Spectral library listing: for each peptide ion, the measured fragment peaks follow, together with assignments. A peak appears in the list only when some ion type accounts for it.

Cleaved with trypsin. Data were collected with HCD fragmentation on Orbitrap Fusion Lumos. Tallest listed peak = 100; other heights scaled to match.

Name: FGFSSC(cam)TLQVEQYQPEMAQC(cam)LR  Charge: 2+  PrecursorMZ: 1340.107
120.081	16	imm(F)
133.043	3	imm(C(cam))
136.076	6	imm(Y)
175.119	17	y1
205.099	4	b2
226.119	7	internal QP
227.103	5	internal PE
240.098	3	internal EQ-18
242.151	3	internal LQ
258.109	4	internal EQ
288.203	5	y2
292.130	6	internal QY
352.166	4	b3
375.169	4	internal C(cam)TL
421.190	3	b4-18
448.234	8	y3
503.230	4	internal C(cam)TLQ
549.234	3	internal EQYQ
557.237	3	internal PEMAQ
576.293	10	y4
647.331	14	y5
778.371	18	y6
882.384	4	b8-18
900.393	4	b8
907.408	4	y7
987.439	10	y8-17
1004.466	100	y8
1028.451	5	b9
1109.504	3	b10-18
1114.510	4	y9-18
1115.499	10	y9-17
1127.524	3	b10
1132.525	29	y9
1295.589	26	y10
1405.636	3	y11-18
1406.625	7	y11-17
1423.646	23	y11
1534.679	6	y12-18
1535.669	7	y12-17
1552.690	42	y12
1651.759	27	y13
1761.806	4	y14-18
1762.795	9	y14-17
1779.819	17	y14
1892.908	8	y15
1993.953	5	y16
Chance of being right: 0.99

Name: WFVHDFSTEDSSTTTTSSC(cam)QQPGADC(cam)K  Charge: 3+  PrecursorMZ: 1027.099
129.103	19	y1-18
133.043	6	imm(C(cam))
159.092	12	imm(W)
226.119	8	internal PGA
289.133	5	y2-18
306.161	7	a2
307.144	30	y2
334.156	7	b2
341.146	15	internal PGAD
422.171	12	y3
550.231	9	y5
570.284	6	b4
629.274	7	y6-18
647.283	100	y6
685.311	10	b5
758.314	14	y7-17
832.383	7	b6
1063.430	6	y9
1149.501	6	b9
1237.493	10	y11
1264.528	10	b10
1338.543	6	y12
1351.554	7	b11
1420.573	5	b12-18
Chance of being right: 0.99